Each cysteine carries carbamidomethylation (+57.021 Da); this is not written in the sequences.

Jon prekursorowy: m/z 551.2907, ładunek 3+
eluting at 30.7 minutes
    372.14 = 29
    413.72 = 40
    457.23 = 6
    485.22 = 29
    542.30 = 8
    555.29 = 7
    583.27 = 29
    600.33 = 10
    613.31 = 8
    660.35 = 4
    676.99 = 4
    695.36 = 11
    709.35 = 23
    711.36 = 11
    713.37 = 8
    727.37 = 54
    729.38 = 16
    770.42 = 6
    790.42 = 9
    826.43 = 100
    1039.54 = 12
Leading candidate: [Acetyl]-AEEIKNVPEQEVPK
Reliability: very high, 99%
Mods: acetylation on the N-terminus
Elemental formula: C72H118N18O26
Precursor error: +2.3 ppm
Intensity explained: 86%
Backbone bonds with an ion: 7 of 13
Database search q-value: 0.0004
Observed mass: 1650.850 Da
Residues whose order the peaks leave open: A1-E3, Q10-K14
Annotation: 600.33: y5; 729.38: y6; 1039.54: y9; 372.14: b3; 485.22: b4; 613.31: b5; 727.37: b6; 826.43: b7; 413.72: b7^2; 711.36: y6-H2O; 709.35: b6-H2O; 457.23: a4; 583.27: internal PEQEV

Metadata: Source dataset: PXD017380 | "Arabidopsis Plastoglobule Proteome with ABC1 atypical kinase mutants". organism=Arabidopsis thaliana. The sample: strain: Col-0; time: 2.5 weeks growth; medium: soil, 16 hour photoperiod. Enzymatic digestion was performed using trypsin. Spectrometer: Q Exactive.